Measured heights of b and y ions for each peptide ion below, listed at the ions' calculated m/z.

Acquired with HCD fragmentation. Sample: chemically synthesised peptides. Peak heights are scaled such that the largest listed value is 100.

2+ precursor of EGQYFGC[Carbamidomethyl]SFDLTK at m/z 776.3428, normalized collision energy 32
  147.113/9.5 y1+
  187.071/2.1 b2+
  248.160/20.0 y2+
  315.130/42.1 b3+
  361.245/16.8 y3+
  476.271/21.1 y4+
  478.193/8.4 b4+
  537.750/2.1 y9++
  623.340/11.6 y5+
  625.262/2.1 b5+
  710.372/21.1 y6+
  870.403/14.7 y7+
  927.424/100.0 y8+
  1074.492/65.3 y9+
  1237.556/33.7 y10+

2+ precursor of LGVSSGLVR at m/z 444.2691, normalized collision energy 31
  171.113/15.0 b2+
  175.119/7.0 y1+
  270.181/4.0 b3+
  274.187/2.0 y2+
  357.213/2.0 b4+
  387.271/1.0 y3+
  444.293/14.0 y4+
  531.325/30.0 y5+
  618.357/100.0 y6+
  717.425/22.0 y7+
  774.447/66.0 y8+

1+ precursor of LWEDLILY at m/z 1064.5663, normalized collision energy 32
  295.165/7.0 y2+
  300.171/83.0 b2+
  429.213/22.0 b3+
  544.240/100.0 b4+
  657.324/61.0 b5+
  770.408/21.0 b6+
  883.492/4.0 b7+

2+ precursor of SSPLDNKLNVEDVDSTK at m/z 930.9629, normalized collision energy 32
  147.113/12.0 y1+
  175.071/2.0 b2+
  248.160/15.0 y2+
  272.124/4.0 b3+
  335.193/32.0 y3+
  385.208/2.0 b4+
  450.219/23.0 y4+
  500.235/4.0 b5+
  549.288/26.0 y5+
  614.278/4.0 b6+
  624.328/4.0 y11++
  664.315/16.0 y6+
  681.349/13.0 y12++
  738.862/11.0 y13++
  742.373/2.0 b7+
  793.357/25.0 y7+
  795.404/7.0 y14++
  843.931/100.0 y15++
  855.457/12.0 b8+
  887.447/8.0 y16++
  892.426/15.0 y8+
  969.500/5.0 b9+
  1006.469/42.0 y9+
  1068.568/4.0 b10+
  1119.553/42.0 y10+
  1197.611/2.0 b11+
  1247.648/11.0 y11+
  1312.638/5.0 b12+
  1361.691/11.0 y12+
  1476.718/8.0 y13+
  1526.733/2.0 b14+

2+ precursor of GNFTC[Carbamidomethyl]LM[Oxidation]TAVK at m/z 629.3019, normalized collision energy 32
  147.113/54.0 y1+
  172.072/100.0 b2+
  246.181/25.0 y2+
  317.218/13.0 y3+
  319.140/20.0 b3+
  418.266/29.0 y4+
  419.712/9.0 y7++
  420.188/10.0 b4+
  470.236/14.0 y8++
  543.770/4.0 y9++
  565.301/34.0 y5+
  678.385/49.0 y6+
  838.416/93.0 y7+
  939.464/79.0 y8+
  1086.532/13.0 y9+

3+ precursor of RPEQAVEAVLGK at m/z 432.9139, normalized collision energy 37
  147.113/31.0 y1+
  204.134/68.0 y2+
  244.166/2.0 y5++
  254.161/37.0 b2+
  256.135/9.0 b4++
  291.653/7.0 b5++
  317.218/67.0 y3+
  341.188/2.0 b6++
  383.204/42.0 b3+
  416.287/16.0 y4+
  487.324/23.0 y5+
  511.262/78.0 b4+
  582.299/100.0 b5+
  616.366/32.0 y6+
  681.368/13.0 b6+
  715.435/5.0 y7+
  786.472/3.0 y8+
  810.410/8.0 b7+
  881.448/3.0 b8+

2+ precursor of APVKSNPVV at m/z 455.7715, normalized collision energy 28
  118.086/11.0 y1+
  169.097/15.0 b2+
  217.155/2.0 y2+
  268.166/3.0 b3+
  299.171/2.0 b6++
  314.207/8.0 y3+
  347.698/98.0 b7++
  396.261/3.0 b4+
  397.232/5.0 b8++
  420.253/29.0 y8++
  428.250/1.0 y4+
  483.293/1.0 b5+
  597.336/100.0 b6+
  643.377/11.0 y6+
  694.388/6.0 b7+
  742.446/20.0 y7+
  793.457/10.0 b8+
  839.499/6.0 y8+

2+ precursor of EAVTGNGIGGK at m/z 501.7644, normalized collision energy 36
  147.113/11.0 y1+
  201.087/64.0 b2+
  204.134/16.0 y2+
  261.156/83.0 y3+
  300.155/4.0 b3+
  352.190/4.0 y8++
  374.240/14.0 y4+
  401.203/1.0 b4+
  431.261/31.0 y5+
  545.304/18.0 y6+
  602.326/72.0 y7+
  703.373/100.0 y8+
  802.442/20.0 y9+
  873.479/4.0 y10+

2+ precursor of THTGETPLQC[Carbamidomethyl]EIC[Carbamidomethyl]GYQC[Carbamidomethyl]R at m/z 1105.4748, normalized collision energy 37
  175.119/6.0 y1+
  239.114/100.0 b2+
  335.150/5.0 y2+
  340.162/20.0 b3+
  397.183/2.0 b4+
  463.208/4.0 y3+
  526.226/12.0 b5+
  626.271/3.0 y4+
  627.273/7.0 b6+
  683.293/12.0 y5+
  724.326/3.0 b7+
  843.324/17.0 y6+
  956.408/15.0 y7+
  1085.450/6.0 y8+
  1245.481/19.0 y9+
  1373.540/10.0 y10+
  1486.624/5.0 y11+
  1583.676/41.0 y12+
  1584.678/17.0 b14+
  1684.724/8.0 y13+
  1813.767/2.0 y14+
  1870.788/10.0 y15+
  1971.836/7.0 y16+

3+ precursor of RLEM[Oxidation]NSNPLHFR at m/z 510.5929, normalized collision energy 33
  175.119/19.0 y1+
  230.127/11.0 y3++
  270.192/8.0 b2+
  273.639/4.0 b4++
  286.669/3.0 y4++
  322.187/15.0 y2+
  330.660/5.0 b5++
  335.195/43.0 y5++
  374.176/13.0 b6++
  392.217/2.0 y6++
  399.235/21.0 b3+
  431.198/3.0 b7++
  435.733/2.0 y7++
  459.246/78.0 y3+
  479.724/2.0 b8++
  546.270/22.0 b4+
  566.272/1.0 y9++
  572.330/27.0 y4+
  660.313/27.0 b5+
  669.383/100.0 y5+
  678.330/1.0 b11++
  687.335/1.0 y11++
  747.345/12.0 b6+
  783.426/13.0 y6+
  861.388/29.0 b7+
  870.458/3.0 y7+
  1071.525/2.0 b9+